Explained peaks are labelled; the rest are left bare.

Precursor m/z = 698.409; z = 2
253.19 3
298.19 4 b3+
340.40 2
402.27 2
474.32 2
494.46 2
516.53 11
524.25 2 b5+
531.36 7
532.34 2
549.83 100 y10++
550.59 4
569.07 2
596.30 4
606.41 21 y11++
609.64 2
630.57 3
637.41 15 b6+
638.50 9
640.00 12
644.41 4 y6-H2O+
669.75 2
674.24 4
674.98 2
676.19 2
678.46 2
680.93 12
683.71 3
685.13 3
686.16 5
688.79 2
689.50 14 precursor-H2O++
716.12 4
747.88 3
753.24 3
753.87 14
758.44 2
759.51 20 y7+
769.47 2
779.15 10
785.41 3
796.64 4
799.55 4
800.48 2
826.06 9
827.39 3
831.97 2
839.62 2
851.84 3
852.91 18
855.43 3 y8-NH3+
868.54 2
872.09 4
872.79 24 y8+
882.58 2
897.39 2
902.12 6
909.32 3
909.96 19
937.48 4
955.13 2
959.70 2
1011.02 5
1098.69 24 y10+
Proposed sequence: ALLPELPSMAVVR
Confidence: good
Mods: none; Calculated mass: 1394.7956 Da; Matched intensity: 49%; Bonds covered: 4 of 12; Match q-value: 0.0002; Protein match: Lipoate--protein ligase (BAE27_03020, A0A1E7YQG9); Species: Acidithiobacillus caldus; Order not shown by the fragments: A1-L2, P4-E5, P7-R13

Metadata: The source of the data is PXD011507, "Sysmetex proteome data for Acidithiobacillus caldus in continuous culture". The sample under study is from Acidithiobacillus caldus. Experimental condition: strain: DSM 8584; genome: GCF_000175575.2; setting: axenic continuous culture, 38 °C; medium: Mackintosh basal salt medium with 5 mM potassium tetrathionate, pH 2.0. The peptides come from proteins digested with trypsin. Instrument and fragmentation method: LTQ Orbitrap Elite, CID. Low-resolution MS/MS; allow 0.5 m/z on fragment masses.